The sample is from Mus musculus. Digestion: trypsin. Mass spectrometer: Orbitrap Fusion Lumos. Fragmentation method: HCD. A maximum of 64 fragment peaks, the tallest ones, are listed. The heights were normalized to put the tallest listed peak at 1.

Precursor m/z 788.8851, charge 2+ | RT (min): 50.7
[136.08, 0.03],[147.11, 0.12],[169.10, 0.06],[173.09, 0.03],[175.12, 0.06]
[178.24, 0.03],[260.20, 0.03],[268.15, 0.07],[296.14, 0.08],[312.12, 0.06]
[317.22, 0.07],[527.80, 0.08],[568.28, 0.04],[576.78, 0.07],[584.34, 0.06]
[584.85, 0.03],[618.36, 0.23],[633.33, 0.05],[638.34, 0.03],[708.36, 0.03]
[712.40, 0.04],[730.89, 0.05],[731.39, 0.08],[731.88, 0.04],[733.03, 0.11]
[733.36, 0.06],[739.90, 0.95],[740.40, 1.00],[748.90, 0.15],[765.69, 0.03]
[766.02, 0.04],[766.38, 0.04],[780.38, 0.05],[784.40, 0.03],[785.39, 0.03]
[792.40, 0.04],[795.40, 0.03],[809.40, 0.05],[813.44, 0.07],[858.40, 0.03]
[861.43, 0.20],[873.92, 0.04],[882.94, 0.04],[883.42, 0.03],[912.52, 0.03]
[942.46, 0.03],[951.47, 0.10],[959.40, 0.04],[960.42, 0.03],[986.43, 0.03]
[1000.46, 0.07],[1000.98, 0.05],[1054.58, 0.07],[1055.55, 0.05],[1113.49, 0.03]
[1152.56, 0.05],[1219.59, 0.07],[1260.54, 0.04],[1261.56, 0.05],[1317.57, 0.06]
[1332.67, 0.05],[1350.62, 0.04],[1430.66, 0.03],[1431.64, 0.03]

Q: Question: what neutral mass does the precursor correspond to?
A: 1575.756 Da, from (m/z − 1.00728) × 2.

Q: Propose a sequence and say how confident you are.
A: [-17.0265]-QAELPNRS[+79.9663]PGFGIK
Probability correct: 99%

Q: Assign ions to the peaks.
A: 147.11 = y(1)+ | 260.20 = y(2)+ | 312.12 = b(3)+ | 317.22 = y(3)+ | 527.80 = y(10)-H3PO4++ | 568.28 = y(10)-NH3++ | 576.78 = y(10)++ | 584.34 = y(11)-H3PO4++ | 618.36 = y(6)+ | 633.33 = y(11)++ | 733.36 = y(13)++ | 739.90 = parent-H3PO4++ | 740.40 = parent-H3PO4++ M+1 | 780.38 = parent-NH3++ | 792.40 = b(7)+ | 861.43 = b(8)-H3PO4+ | 959.40 = b(8)+ | 1054.58 = y(10)-H3PO4+ | 1113.49 = b(10)+ | 1152.56 = y(10)+ | 1219.59 = b(12)-H3PO4+ | 1260.54 = b(11)+ | 1317.57 = b(12)+ | 1332.67 = b(13)-H3PO4+ | 1430.66 = b(13)+

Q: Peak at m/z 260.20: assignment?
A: The ion at m/z 260.20 is y(2)+, corresponding to the last 2 residues (IK), charge 1+.

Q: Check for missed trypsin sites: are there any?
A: Missed after R7; count 1.

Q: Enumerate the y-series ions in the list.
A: y1, y2, y3, y6, y10, y11 and y13.

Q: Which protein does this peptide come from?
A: Pre-mRNA-processing factor 40 homolog B (Prpf40b, Q80W14), residues 824 to 837.